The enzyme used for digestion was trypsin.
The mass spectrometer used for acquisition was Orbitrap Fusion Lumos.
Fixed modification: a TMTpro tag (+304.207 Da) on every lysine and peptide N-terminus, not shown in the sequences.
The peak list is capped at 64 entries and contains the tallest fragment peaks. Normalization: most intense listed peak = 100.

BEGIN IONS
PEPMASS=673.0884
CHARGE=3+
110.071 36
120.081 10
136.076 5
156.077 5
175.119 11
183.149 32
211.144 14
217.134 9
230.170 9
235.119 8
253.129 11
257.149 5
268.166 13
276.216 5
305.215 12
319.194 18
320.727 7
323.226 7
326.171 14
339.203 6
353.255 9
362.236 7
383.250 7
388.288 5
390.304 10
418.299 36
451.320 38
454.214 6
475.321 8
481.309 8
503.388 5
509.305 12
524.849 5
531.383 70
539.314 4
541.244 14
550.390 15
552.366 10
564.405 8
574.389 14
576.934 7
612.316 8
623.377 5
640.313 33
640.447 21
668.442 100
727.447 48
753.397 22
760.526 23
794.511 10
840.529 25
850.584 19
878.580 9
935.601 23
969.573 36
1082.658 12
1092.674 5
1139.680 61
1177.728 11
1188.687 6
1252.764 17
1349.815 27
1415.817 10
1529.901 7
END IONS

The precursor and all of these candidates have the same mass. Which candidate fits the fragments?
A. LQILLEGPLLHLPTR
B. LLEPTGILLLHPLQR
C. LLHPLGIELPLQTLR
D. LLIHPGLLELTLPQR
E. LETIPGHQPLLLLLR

C

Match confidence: 0.99
Annotated peaks:
* 668.442 = b3
* 531.383 = b2
* 1139.680 = y10
* 727.447 = y6
* 969.573 = y8
* 110.071 = imm H
* 418.299 = b1
* 183.149 = int PL-CO
* 1349.815 = y12
* 840.529 = y7
* 935.601 = b6
* 640.447 = a3
* 850.584 = a5
* 1252.764 = y11
* 211.144 = int PL
* 268.166 = int PLG
* 305.215 = intact tag
* 1082.658 = y9
* 1177.728 = b8
* 175.119 = y1
* 390.304 = a1
* 878.580 = b5
* 235.119 = int HP
* 383.250 = b4(2+)
* 339.203 = int PLQ
* 623.377 = int PLGIEL
* 524.849 = b7(2+)
* 503.388 = a2